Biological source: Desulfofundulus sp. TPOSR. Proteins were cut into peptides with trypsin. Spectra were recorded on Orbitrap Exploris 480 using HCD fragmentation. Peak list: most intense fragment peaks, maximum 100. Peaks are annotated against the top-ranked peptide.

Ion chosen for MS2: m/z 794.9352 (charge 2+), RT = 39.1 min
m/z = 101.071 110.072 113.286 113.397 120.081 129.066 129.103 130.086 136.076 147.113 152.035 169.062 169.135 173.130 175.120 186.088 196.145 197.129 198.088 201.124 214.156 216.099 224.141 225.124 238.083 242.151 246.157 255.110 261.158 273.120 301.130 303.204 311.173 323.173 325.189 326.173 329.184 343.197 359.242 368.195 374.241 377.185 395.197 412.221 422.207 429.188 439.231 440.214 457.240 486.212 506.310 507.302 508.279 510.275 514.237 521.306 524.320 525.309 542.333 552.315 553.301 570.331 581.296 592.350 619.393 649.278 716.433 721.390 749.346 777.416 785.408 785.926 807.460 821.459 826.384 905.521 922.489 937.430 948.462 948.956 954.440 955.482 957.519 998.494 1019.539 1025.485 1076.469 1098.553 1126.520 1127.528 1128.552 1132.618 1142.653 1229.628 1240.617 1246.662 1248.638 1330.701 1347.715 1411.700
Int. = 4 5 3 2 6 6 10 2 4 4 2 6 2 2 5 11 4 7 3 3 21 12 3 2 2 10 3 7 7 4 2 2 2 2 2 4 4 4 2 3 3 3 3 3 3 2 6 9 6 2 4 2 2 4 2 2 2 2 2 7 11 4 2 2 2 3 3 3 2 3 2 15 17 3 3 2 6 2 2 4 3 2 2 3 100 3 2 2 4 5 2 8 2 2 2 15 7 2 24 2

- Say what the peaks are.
  * 175.120 = y1
* 246.157 = y2
* 359.242 = y3
* 506.310 = y4
* 619.393 = y5
* 807.460 = y7
* 922.489 = y8
* 1019.539 = y9
* 510.275 = y9²⁺
* 1132.618 = y10
* 1246.662 = y11
* 1347.715 = y12
* 242.151 = b2
* 343.197 = b3
* 457.240 = b4
* 570.331 = b5
* 1229.628 = y11-NH3
* 1330.701 = y12-NH3
* 224.141 = b2-H2O
* 225.124 = b2-NH3
* 325.189 = b3-H2O
* 326.173 = b3-NH3
* 439.231 = b4-H2O
* 440.214 = b4-NH3
* 552.315 = b5-H2O
* 553.301 = b5-NH3
* 101.071 = a1
* 214.156 = a2
* 542.333 = a5
* 785.926 = parent-H2O²⁺
* 198.088 = internal TN-H2O
* 216.099 = internal TN
* 311.173 = internal ITN-H2O
* 329.184 = internal ITN
* 514.237 = internal PDGMI
* 120.081 = F immonium

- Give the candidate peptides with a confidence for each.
  QITNLPDGMIFIAR
Match confidence: 99%
Not ruled out: -
Further peaks fit a co-eluting peptide: GQSLVGYQHYPDDVVEAFINK [z=3] - y1 147.113, b2 186.088, y2 261.158, b3 273.120, y3 374.241, y5 592.350, y6 721.390